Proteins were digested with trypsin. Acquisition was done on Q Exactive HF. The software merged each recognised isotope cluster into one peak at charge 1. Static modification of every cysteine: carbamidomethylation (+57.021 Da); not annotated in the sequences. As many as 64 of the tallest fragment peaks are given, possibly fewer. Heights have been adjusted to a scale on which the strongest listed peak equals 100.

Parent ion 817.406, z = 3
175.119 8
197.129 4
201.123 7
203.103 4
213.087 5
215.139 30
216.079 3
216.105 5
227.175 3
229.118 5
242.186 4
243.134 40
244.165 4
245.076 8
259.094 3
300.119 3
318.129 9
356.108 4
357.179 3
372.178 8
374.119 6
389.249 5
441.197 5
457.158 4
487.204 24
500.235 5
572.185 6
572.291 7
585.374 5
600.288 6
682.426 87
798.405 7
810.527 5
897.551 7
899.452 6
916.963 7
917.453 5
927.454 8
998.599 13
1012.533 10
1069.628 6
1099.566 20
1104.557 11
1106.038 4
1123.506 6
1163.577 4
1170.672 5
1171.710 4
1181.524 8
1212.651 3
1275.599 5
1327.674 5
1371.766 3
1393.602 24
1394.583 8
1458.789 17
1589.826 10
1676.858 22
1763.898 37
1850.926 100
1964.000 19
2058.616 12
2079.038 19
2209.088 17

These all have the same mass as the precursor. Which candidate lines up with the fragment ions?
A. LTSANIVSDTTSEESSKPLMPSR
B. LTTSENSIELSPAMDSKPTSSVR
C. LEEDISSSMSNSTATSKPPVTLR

Candidate C, LEEDISSSMSNSTATSKPPVTLR. Counting the matched b and y ions gives 3 for A, 2 for B and 22 for C.

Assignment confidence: 99%
Fragment assignments: y(18) (1850.93), y(6) (682.43), b(2) (243.13), y(17) (1763.90), a(2) (215.14), b(4) (487.20), y(16) (1676.86), y(19) (1964.00), y(20) (2079.04), y(14) (1458.79), y(9) (998.60), y(21)++ (1104.56), y(15) (1589.83), b(3) (372.18), y(1) (175.12), internal-ED (245.08), internal-IS (201.12), y(8) (897.55), a(5) (572.29), y(18)-H2O++ (916.96), y(10) (1069.63), b(5) (600.29), internal-EED (374.12), y(7) (810.53), y(3) (389.25), y(18)-NH3++ (917.45), y(5) (585.37), internal-DI (229.12), y(11) (1170.67), internal-EED-H2O (356.11), internal-PV (197.13), y(13) (1371.77), internal-EE (259.09)